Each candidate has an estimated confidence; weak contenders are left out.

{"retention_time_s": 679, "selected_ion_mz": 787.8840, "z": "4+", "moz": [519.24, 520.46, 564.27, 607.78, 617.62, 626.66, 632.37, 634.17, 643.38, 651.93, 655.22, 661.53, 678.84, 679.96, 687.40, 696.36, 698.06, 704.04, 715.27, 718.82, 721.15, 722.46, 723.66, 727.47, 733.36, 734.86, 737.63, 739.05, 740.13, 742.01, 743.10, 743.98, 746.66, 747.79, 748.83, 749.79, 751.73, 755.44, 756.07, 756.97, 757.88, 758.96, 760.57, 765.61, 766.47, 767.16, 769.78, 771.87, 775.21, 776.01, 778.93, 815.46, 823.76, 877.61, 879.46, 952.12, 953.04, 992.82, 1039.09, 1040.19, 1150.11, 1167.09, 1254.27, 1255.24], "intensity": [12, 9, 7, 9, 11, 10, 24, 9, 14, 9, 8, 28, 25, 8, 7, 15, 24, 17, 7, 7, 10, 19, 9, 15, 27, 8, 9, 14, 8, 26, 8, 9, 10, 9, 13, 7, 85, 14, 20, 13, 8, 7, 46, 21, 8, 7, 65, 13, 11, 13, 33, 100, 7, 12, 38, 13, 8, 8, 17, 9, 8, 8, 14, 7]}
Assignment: [TMT6plex]-TK[TMT6plex]SPPASSAASADQHSQSGSSSDNTER
How sure: 99%
Other contenders: none
Mods: a TMT 6/10/11-plex tag on the N-terminus and a TMT 6/10/11-plex tag on K2
Molecular formula: C120[13C]8H208N38[15N]2O52
Calculated mass: 3147.5070 Da
Explained intensity: 39%
Backbone bonds with an ion: 14 of 26
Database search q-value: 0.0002
Protein match: YY1-associated factor 2 (YAF2, Q8IY57)
Residues: 134-160
Measured neutral mass: 3147.507 Da
Annotated peaks: y5 = 634.17, y6 = 721.15, y9 = 952.12, y10 = 1039.09, y11 = 1167.09, y12 = 1254.27, y13++ = 696.36, y14++ = 760.57, b3 = 775.21, b7++ = 564.27, b8++ = 607.78, b9++ = 643.38, b10++ = 678.84, b11++ = 722.46, b13++ = 815.46, b14++ = 879.46, b15+++ = 632.37, y6-NH3 or b17+++ = 704.04, y9 isotope = 953.04, y10 isotope = 1040.19, y12 isotope = 1255.24

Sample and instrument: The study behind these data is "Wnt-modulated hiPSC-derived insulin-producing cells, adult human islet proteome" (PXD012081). Material from Homo sapiens was analysed. Sample details: run type: fraction series; material: hiPSC-derived pancreatic endocrine cells and adult pancreatic islets (mixed in TMT pool); extract: basic pH reversed-phase peptide fraction. For digestion, trypsin was used. The instrument in this experiment was Orbitrap Fusion; ions were fragmented by CID. Fragments were measured at unit resolution, so match them within 0.5 m/z.